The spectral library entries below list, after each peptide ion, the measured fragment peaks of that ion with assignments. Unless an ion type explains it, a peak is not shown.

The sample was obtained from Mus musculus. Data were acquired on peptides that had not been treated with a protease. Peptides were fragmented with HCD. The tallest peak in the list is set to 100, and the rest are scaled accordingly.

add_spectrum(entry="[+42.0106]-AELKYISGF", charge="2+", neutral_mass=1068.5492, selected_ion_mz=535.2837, data={
    102.056: (13, "imm E"),
    114.055: (23, "b(1)"),
    120.081: (78, "imm F"),
    136.076: (7, "imm Y"),
    145.061: (10, "internal-SG"),
    166.087: (100, "y(1)"),
    223.108: (45, "y(2)"),
    242.187: (6, "internal-LK"),
    243.098: (33, "b(2)"),
    249.160: (6, "internal-YI-CO"),
    277.155: (4, "internal-YI"),
    310.140: (12, "y(3)"),
    328.187: (7, "a(3)"),
    356.182: (15, "b(3)"),
    405.250: (7, "internal-LKY"),
    484.277: (4, "b(4)"),
    492.282: (5, "internal-KYIS"),
    629.330: (6, "b(5)-H2O"),
    647.341: (12, "b(5)"),
    714.383: (12, "y(6)"),
    760.425: (4, "b(6)"),
    827.467: (6, "y(7)")
})
Assignment confidence: 99%